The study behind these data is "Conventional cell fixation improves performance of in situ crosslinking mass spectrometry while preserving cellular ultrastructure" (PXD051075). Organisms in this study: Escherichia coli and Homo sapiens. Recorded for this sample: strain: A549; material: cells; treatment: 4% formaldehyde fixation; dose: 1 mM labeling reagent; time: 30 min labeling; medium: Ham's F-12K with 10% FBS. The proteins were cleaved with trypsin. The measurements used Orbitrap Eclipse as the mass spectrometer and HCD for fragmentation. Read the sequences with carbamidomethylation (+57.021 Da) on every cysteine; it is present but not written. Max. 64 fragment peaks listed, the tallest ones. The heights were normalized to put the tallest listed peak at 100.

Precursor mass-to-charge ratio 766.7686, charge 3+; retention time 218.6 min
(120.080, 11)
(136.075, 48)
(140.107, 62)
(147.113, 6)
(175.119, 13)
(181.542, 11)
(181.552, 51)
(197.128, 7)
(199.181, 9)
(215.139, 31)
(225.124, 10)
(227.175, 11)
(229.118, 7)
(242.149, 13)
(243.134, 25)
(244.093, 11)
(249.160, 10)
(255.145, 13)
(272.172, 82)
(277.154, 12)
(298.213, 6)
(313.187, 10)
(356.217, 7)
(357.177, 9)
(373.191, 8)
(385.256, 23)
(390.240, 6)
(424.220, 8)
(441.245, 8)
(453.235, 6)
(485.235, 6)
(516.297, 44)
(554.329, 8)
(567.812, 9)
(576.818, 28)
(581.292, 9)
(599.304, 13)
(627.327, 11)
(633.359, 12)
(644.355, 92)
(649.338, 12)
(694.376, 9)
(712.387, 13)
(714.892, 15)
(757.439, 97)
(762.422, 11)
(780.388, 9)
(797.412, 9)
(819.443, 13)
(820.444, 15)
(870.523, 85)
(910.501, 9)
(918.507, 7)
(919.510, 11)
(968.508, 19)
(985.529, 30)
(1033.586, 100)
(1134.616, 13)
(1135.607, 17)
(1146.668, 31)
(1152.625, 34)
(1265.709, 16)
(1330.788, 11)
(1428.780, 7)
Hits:
1) ELLDQLQQK[Propionyl]LYLIQMIPR, probability 90%
Error: +1.0 ppm
Matched intensity: 80%
Backbone bonds with an ion: 14 of 17
Precursor neutral mass: 2297.284 Da
What each peak is:
175.119  y1
272.172  y2
385.256  y3
516.297  y4
644.355  y5
757.439  y6
870.523  y7
1033.586  y8
1146.668  y9
1330.788  y10
243.134  b2
356.217  b3
599.304  b5
712.387  b6
968.508  b8
1152.625  b9
576.818  b9²⁺
1265.709  b10
633.359  b10²⁺
1428.780  b11
714.892  b11²⁺
255.145  y2-NH3
627.327  y5-NH3
225.124  b2-H2O
453.235  b4-H2O
581.292  b5-H2O
694.376  b6-H2O
1134.616  b9-H2O
1135.607  b9-NH3
567.812  b9-H2O²⁺
762.422  b12-H2O²⁺
215.139  a2
199.181  int. LL-CO
227.175  int. LL
229.118  int. LD
242.149  int. QL
244.093  int. DQ
249.160  int. LY-CO
277.154  int. LY
298.213  int. K[Propionyl]L
313.187  int. QK[Propionyl]
357.177  int. LDQ
373.191  int. IQM
390.240  int. LYL
441.245  int. QQK[Propionyl]
485.235  int. DQLQ
554.329  int. LQQK[Propionyl]
136.075  Imm-Y